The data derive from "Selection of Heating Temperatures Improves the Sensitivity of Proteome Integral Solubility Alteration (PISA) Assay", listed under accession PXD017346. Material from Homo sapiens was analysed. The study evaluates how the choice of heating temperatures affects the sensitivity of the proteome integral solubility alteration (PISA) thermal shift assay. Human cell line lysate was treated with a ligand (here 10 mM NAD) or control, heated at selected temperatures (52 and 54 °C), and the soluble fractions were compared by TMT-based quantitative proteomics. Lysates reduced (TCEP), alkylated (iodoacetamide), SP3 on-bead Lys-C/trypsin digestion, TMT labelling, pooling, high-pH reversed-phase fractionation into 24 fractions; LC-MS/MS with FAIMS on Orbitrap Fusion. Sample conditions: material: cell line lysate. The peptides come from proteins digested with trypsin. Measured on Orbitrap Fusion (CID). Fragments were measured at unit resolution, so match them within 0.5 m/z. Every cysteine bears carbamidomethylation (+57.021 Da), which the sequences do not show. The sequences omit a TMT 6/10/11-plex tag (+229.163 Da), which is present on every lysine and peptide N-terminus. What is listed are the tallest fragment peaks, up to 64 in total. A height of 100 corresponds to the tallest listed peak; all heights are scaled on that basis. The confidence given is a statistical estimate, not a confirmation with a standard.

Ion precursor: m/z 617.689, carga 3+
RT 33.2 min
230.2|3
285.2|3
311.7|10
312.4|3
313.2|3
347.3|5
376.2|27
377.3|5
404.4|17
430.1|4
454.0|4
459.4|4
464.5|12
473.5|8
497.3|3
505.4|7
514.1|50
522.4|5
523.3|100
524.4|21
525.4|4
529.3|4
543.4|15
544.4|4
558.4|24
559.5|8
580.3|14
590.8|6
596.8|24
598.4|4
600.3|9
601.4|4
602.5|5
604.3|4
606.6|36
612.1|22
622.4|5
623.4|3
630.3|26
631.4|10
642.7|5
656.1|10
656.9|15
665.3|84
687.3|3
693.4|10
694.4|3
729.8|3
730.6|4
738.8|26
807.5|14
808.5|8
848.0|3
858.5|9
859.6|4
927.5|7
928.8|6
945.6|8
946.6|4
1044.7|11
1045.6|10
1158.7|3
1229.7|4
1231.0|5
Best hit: SLLSPMSVNAVM[+15.9949]K
Match probability: 0.99
Alternatives: none in contention
PTMs: oxidation on M12 | Chemical formula: C75[13C]8H145N17[15N]2O23S2 | Bonds covered: 9 of 12 | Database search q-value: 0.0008 | Precursor neutral mass: 1850.045 Da
Ion assignments:
ion	m/z
y_2	523.3
b_11^2	665.3
b_8-H2O^2	514.1
b_10-H2O^2	606.6
y_1	376.2
b_12^2	738.8
b_4	630.3
y_2 13C	524.4
y_5^2	404.4
b_3	543.4
b_9^2	580.3
y_5	807.5
b_7-H2O^2	464.5
b_8	1044.7
y_4	693.4
y_3^2	311.7
b_11-H2O^2	656.1
b_4 13C	631.4
b_6	858.5
b_7	945.6
y_5 13C	808.5
y_1 13C	377.3
y_3	622.4
y_4^2	347.3
b_10	1229.7
y_6^2	454.0
b_6 13C	859.6
b_7 13C	946.6
y_3-H2O	604.3
b_3 13C	544.4
b_9	1158.7
y_7^2	497.3
y_4 13C	694.4